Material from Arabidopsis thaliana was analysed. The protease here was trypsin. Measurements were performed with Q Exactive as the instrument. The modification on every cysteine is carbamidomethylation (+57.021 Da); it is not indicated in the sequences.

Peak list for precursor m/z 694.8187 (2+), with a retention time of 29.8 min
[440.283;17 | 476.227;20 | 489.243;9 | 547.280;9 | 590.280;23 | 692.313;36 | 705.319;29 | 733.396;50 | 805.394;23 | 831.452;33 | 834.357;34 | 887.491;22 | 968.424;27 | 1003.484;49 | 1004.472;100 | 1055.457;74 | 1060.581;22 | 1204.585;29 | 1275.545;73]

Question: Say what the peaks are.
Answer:
mz,ion
692.313,y6
805.394,y7
968.424,y8
1055.457,y9
1275.545,y11

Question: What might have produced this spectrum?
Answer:
- IGYSM(diox)ITDAEEK - strong, 90%

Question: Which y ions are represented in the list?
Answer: y6, y7, y8, y9 and y11.

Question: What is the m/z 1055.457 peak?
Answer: m/z 1055.457 is assigned as y9, that is, the last 9 residues (SMITDAEEK), charge 1+.

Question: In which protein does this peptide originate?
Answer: Cysteine synthase, chloroplastic/chromoplastic (OASB, P47999), residues 119 to 130.

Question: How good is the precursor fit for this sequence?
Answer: Expected m/z 694.8161; deviation +3.7 ppm.